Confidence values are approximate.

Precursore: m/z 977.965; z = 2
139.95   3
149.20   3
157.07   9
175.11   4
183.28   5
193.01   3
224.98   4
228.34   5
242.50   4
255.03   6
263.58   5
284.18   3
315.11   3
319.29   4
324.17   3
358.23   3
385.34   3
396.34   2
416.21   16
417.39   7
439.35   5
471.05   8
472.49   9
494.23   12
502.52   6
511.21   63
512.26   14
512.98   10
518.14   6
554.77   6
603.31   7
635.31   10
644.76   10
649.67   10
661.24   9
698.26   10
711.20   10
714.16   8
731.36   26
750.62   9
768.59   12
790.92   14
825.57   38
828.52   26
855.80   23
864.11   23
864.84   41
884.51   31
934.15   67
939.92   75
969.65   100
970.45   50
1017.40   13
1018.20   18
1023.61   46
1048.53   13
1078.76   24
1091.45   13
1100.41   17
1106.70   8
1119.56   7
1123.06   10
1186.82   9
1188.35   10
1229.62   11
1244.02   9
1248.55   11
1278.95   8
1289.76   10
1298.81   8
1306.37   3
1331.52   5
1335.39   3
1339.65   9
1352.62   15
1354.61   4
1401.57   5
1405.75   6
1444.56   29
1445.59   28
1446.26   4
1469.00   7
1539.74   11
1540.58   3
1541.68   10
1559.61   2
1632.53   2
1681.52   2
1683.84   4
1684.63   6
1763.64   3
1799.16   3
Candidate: RAPADTHSSSAESIEGSPR
ID confidence: near certain
Alternatives: none
Molecular formula: C78H127N27O32; Monoisotopic mass: 1953.9140 Da; Intensity explained: 23%; Backbone bonds with an ion: 7 of 18; Protein match: Arf-GAP with GTPase, ANK repeat and PH domain-containing protein 1 (Agap1, E9Q3K3)
Ion assignments: 511.21 = b5, 864.84 = y17++, 1444.56 = y14, 1445.59 = y14 isotope, 731.36 = b7-H2O, 416.21 = y4, 512.26 = b5 isotope, 494.23 = b5-NH3, 1539.74 = b15, 1541.68 = y15-H2O, 157.07 = y1-H2O, 1119.56 = y11, 255.03 = y2-NH3, 228.34 = b2, 175.11 = y1, 1683.84 = b17, 1540.58 = b15 isotope, 1763.64 = b18-NH3, 396.34 = b4, 1559.61 = y15

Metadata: Species of origin: Mus musculus. Sample details: strain: Swiss; material: brain synaptic membrane fraction; time: postnatal day 15; extract: immunoprecipitation, on-bead tryptic digest. The digest was prepared with trypsin. Note that the data were acquired on Orbitrap Fusion Lumos with HCD fragmentation. Fragments were measured at unit resolution, so match them within 0.5 m/z.